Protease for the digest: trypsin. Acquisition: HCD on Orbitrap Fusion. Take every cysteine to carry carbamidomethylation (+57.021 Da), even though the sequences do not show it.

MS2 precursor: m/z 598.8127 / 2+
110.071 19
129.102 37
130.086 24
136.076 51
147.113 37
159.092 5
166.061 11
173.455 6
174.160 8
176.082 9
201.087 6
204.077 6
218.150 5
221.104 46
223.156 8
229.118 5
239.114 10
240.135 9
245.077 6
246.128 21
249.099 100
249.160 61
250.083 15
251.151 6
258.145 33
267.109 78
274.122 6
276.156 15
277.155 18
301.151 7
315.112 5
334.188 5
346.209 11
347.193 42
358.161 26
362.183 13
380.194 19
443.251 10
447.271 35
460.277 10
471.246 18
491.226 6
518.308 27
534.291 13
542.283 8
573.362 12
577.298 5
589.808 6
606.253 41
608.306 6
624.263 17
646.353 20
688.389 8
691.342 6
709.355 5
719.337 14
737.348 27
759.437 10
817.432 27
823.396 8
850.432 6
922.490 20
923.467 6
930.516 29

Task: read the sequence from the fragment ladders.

For precursor m/z 598.8127 and charge 2+: neutral mass 1195.611 Da.

y series, C-terminal residue first, counted from water plus a proton (19.018):
y1 147.113: +128.095 = K
y2 276.156: +129.043 = E
y3 347.193: +71.037 = A
y4 460.277: +113.084 = L/I
y5 573.362: +113.085 = L/I
y6 688.389: +115.027 = D
y7 817.432: +129.043 = E
y8 930.516: +113.084 = L/I
From the last y ion up to MH+: 266.10 = a gap (could be E + H, in either order)

Starting from a proton (1.007), the b series reads from the N-terminus:
b2 267.109: +266.102 = a gap (could be E + H, in either order)
b3 380.194: +113.085 = L/I
b5 624.263: +244.069 = a gap (could be D + E, or M(+15.99) + P, in either order)
b6 737.348: +113.085 = L/I
b7 850.432: +113.084 = L/I
From the last b ion to the whole peptide (MH+, less water): 328.18 = a stretch that the mass alone does not identify

That gives [266.102 Da]LEDLLAEK; these steps do not settle the rest. Leu and Ile weigh the same, so both are written L.

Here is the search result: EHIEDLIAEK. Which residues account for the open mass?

EH accounts for the 266.102 gap (calc. 266.102).
The peptide's calculated mass is 1195.608 Da.

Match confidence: confident
Matched peaks: b2-H2O (249.099); b2 (267.109); y3 (347.193); b5-H2O (606.253); y1 (147.113); y1-H2O (129.102); y2-H2O (258.145); y8 (930.516); y7 (817.432); b6 (737.348); int. IED (358.161); y1-NH3 (130.086); b3 (380.194); immonium H (110.071); int. IEDL (471.246); b5 (624.263); y2 (276.156); b6-H2O (719.337); b3-H2O (362.183); y9²⁺ (534.291); y5 (573.362); y4 (460.277); y4-NH3 (443.251); a2 (239.114); y6 (688.389); int. HI-CO (223.156); b7 (850.432); int. ED (245.077); int. HI (251.151); b4-H2O (491.226); prec-H2O²⁺ (589.808); int. AE (201.087); a6 (709.355); int. DL (229.118)